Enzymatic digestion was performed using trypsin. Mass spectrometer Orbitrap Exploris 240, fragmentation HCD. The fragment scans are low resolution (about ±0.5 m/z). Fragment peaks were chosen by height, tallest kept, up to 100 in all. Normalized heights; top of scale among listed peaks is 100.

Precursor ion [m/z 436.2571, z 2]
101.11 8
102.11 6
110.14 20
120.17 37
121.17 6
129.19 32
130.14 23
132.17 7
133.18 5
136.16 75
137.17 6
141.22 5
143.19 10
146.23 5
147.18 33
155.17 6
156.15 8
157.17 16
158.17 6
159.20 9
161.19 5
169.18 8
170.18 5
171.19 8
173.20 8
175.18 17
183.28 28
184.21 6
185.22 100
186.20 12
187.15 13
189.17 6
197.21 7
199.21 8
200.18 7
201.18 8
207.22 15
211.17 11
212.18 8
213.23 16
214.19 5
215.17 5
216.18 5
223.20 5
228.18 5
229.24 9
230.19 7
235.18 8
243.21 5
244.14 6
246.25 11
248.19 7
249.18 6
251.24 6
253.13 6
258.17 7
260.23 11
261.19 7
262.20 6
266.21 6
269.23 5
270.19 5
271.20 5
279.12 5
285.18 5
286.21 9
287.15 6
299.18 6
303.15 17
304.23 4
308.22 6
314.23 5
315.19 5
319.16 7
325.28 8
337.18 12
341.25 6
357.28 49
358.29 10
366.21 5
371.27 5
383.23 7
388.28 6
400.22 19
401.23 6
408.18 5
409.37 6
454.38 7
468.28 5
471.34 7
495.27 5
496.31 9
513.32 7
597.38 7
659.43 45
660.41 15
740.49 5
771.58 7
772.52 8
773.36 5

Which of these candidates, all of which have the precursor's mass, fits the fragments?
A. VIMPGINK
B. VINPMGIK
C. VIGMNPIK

Final answer: C, VIGMNPIK.

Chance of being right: 0.99
Peak assignments:
129.19,y1-H2O
147.18,y1
185.22,a2
213.23,b2
243.21,y2-NH3
260.23,y2
270.19,b3
357.28,y3
358.29,y3+i
383.23,b4-H2O
471.34,y4
659.43,y6
660.41,y6+i
772.52,y7
773.36,y7+i